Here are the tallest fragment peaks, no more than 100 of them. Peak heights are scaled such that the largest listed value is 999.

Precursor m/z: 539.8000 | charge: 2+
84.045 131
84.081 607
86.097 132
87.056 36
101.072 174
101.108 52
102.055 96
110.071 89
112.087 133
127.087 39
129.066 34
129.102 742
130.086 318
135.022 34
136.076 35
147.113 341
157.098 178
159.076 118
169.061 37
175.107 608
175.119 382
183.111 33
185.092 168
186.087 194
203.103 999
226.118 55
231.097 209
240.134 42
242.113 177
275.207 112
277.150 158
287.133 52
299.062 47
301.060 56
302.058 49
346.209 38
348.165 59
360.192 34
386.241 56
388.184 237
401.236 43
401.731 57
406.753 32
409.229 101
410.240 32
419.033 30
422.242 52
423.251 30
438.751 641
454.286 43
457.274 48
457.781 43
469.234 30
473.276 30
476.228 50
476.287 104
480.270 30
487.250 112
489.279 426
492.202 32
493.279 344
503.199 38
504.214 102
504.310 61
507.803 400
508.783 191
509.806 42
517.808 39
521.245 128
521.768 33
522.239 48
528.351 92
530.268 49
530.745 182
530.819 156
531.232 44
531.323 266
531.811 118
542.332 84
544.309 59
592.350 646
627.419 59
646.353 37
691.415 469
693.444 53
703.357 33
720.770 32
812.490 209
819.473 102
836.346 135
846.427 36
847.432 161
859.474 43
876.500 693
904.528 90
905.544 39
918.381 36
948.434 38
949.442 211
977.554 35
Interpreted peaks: b2+ = 203.103 | y1-H2O+ = 129.102 | y8+ = 876.500 | y5+ = 592.350 | y8++ = 438.751 | a2+ = 175.107 | imm K-NH3 = 84.081 | y6+ = 691.415 | y9++ = 489.279 | parent-CH4SO++ = 507.803 | y4+ = 493.279 | y1+ = 147.113 | y1-NH3+ = 130.086 | b4+ = 388.184 | internal GQ = 186.087 | b3-H2O+ = 242.113 | imm Q = 101.072 | b2-H2O+ = 185.092 | imm Q-NH3 = 84.045 | internal TG = 159.076 | b5+ = 487.250 | y2+ = 275.207 | y7+ = 819.473 | y5-CH4SO+ = 528.351 | y6-CH4SO+ = 627.419 | y7-NH3++ = 401.731 | internal TGQ = 287.133 | y3+ = 422.242 | imm K = 101.108 | y9-CH4SO++ = 457.274 | y8-NH3+ = 859.474 | y6++ = 346.209 | y7++ = 410.240 | y8-CH4SO++ = 406.753 | y9-H2O++ = 480.270 | b5-H2O+ = 469.234
ID: TTGQVVAM[Oxidation]KK (99%)
Calculated monoisotopic mass: 1077.5852 Da | Explained intensity: 64% | Cleavages seen: 9 of 9 | From protein: Cyclin-dependent kinase 1 (CDK1, P06493) | Protein positions: 25-34 | Precursor neutral mass: 1077.585 Da

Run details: The sample is from Homo sapiens. Experimental condition: material: glioblastoma cell line cells. Fragmented using HCD.